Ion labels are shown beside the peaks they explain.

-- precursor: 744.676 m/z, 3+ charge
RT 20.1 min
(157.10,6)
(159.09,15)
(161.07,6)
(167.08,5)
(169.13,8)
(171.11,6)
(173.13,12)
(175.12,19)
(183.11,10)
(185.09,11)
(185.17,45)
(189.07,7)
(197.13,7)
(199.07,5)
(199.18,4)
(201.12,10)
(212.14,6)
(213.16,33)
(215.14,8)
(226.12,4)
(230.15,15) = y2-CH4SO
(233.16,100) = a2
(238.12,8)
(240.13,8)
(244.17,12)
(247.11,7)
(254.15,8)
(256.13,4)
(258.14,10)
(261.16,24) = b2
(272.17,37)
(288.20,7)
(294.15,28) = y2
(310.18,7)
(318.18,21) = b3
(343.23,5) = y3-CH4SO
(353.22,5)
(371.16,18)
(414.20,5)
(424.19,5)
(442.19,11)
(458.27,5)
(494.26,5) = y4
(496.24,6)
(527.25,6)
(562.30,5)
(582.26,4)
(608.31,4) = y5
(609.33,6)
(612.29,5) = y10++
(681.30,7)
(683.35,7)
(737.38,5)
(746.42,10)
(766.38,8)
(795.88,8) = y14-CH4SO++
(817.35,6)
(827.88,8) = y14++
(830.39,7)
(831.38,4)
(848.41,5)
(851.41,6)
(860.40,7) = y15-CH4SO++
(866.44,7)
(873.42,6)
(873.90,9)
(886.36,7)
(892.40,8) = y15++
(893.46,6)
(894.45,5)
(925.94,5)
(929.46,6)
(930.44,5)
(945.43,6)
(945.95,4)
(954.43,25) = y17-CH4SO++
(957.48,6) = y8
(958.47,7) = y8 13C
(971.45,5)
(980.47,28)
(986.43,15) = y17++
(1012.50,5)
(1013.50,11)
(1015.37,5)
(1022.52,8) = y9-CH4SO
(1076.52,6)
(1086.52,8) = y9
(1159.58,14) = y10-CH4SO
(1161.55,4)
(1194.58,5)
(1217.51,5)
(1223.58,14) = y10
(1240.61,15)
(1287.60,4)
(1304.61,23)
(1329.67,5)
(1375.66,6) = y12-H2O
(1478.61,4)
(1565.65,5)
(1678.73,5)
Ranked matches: {"FLGMESC(pam)GIHETTFNSIM(ox)K": "99%"}
Cleavages seen: 10 of 18 | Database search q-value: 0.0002 | Observed mass: 2231.006 Da | Order taken from the database: F1-L2, S6-I9, T12-F14, S16-I17, M18-K19

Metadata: Sample species: Homo sapiens. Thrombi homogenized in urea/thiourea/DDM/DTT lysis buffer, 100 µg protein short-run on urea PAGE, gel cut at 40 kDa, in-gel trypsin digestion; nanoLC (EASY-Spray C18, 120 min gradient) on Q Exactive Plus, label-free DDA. Conditions of this sample: material: cerebral thrombus; clinical group: acute ischemic stroke with large vessel occlusion; treatment: mechanical thrombectomy; extract: gel portion 130-40 kDa, in-gel tryptic digest. Digestion was done with trypsin. MS/MS fragmentation: HCD.